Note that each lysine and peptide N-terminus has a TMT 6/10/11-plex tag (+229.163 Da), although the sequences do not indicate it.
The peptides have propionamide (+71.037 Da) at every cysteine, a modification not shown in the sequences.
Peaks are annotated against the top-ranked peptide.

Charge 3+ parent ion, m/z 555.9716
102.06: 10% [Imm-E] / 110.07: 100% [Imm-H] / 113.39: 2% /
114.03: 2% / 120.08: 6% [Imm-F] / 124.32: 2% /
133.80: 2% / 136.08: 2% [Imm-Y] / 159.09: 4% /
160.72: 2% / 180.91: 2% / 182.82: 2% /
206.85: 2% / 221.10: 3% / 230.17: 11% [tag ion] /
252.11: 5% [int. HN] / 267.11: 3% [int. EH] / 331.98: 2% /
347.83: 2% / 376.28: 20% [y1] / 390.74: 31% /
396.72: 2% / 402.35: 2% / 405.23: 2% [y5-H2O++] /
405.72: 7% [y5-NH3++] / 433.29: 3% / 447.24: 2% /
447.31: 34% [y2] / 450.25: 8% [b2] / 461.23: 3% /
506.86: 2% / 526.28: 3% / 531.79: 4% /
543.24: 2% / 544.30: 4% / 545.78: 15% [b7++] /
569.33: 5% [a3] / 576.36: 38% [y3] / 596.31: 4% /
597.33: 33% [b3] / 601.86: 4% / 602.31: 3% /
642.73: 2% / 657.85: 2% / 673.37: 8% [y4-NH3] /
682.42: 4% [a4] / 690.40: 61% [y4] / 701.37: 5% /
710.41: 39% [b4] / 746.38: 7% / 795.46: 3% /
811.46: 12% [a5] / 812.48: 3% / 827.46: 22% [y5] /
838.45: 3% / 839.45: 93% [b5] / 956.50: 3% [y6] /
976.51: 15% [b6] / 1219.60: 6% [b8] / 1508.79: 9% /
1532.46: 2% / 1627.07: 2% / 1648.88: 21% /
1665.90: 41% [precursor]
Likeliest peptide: GYFLEHNEAK
How sure: 0.99
Close rivals: nothing close
Modifications: only the fixed ones
Chemical formula: C71[13C]8H118N16[15N]2O21
Monoisotopic mass: 1664.8928 Da
Precursor error: +0.1 ppm
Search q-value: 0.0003
Protein match: Transmembrane anterior posterior transformation protein 1 (Tapt1, Q4VBD2)
Protein positions: 78-87
Stretches of unproven order: G1-Y2

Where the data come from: Taxon: Mus musculus. Conditions of this sample: material: brain myelin; mixed conditions: wild type and FA2H knockout at 6, 13 and 17 months. For digestion, trypsin was used. Measurements were performed with LTQ Orbitrap Velos as the instrument. These are deconvoluted peaks, so an ion of higher charge, the precursor included, can appear at its 1+ m/z.